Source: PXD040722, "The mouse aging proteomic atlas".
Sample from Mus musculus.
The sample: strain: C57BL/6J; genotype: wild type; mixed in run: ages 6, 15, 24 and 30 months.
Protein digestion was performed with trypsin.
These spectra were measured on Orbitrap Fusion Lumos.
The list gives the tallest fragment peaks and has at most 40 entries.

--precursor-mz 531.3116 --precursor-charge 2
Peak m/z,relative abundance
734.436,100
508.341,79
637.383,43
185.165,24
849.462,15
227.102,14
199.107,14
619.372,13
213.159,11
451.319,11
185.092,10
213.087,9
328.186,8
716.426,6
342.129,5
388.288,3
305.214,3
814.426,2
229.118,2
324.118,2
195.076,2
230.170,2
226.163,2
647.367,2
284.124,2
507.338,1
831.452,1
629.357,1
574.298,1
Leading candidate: VLDPEGK[TMTpro], 99%
Chemical formula: C41[13C]7H81N9[15N]2O15; Theoretical neutral mass: 1060.6089 Da; Mass error: -0.3 ppm; Intensity explained: 95%; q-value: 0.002; Precursor neutral mass: 1060.609 Da
Annotated peaks: 185.092 is DP-28 internal, 185.165 is a(2), 199.107 is PE-28 internal, 213.087 is DP internal, 213.159 is b(2), 227.102 is PE internal, 229.118 is LD internal, 284.124 is PEG internal, 305.214 is cleaved tag, 324.118 is DPE-18 internal, 328.186 is b(3), 342.129 is DPE internal, 451.319 is y(1), 508.341 is y(2), 619.372 is y(3)-18, 637.383 is y(3), 716.426 is y(4)-18, 734.436 is y(4), 831.452 is y(5)-18, 849.462 is y(5)